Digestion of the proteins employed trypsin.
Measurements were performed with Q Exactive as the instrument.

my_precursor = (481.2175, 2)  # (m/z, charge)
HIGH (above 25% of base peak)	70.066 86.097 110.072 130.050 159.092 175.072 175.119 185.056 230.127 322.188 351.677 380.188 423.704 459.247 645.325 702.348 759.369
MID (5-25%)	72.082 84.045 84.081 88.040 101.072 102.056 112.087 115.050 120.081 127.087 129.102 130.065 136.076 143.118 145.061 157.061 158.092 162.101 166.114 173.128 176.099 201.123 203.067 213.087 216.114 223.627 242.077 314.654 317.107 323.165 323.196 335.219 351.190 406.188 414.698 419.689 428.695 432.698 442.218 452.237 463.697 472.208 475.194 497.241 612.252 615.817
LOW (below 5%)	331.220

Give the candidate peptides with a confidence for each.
{"DSGGWHFR": 0.99}

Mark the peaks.
a1 at 88.040 | immonium H at 110.072 | immonium R-NH3 at 112.087 | internal GG at 115.050 | immonium F at 120.081 | internal SG at 145.061 | y1-NH3 at 158.092 | immonium W at 159.092 | a2 at 175.072 | y1 at 175.119 | b2-H2O at 185.056 | b2 at 203.067 | b3-H2O at 242.077 | y4-NH3++ at 314.654 | b4 at 317.107 | y2 at 322.188 | y4++ at 323.165 | y5++ at 351.677 | y6++ at 380.188 | y7-H2O++ at 414.698 | y7++ at 423.704 | y3-NH3 at 442.218 | y3 at 459.247 | precursor-H2O++ at 472.208 | y4 at 645.325 | y5 at 702.348 | y6 at 759.369